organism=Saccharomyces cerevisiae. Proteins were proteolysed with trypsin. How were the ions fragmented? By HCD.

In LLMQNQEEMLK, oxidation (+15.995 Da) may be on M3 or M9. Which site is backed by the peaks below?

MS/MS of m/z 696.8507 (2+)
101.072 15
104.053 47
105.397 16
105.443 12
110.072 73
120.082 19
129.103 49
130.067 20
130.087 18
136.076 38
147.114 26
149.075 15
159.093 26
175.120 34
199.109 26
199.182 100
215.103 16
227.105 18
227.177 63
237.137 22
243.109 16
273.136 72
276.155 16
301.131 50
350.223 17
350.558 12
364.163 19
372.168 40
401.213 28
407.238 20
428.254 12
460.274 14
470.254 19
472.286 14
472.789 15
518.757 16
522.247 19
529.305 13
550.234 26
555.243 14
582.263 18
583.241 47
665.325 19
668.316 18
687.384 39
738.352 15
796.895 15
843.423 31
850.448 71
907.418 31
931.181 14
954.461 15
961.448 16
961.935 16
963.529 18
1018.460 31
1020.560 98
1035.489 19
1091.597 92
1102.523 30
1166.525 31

M9, not M3, is consistent with y3+ at 407.238, y7+ at 907.418 and y8+ at 1035.489. Modified at M9: LLMQNQEEM[Oxidation]LK.

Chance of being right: 0.99
Fragment assignments:
  147.114 y1+
  407.238 y3+
  665.325 y5+
  907.418 y7+
  1035.489 y8+
  1166.525 y9+
  227.177 b2+
  129.103 y1-H2O+
  130.087 y1-NH3+
  843.423 y7-CH4SO+
  1018.460 y8-NH3+
  1102.523 y9-CH4SO+
  199.182 a2+
  101.072 imm(Q)
  104.053 imm(M)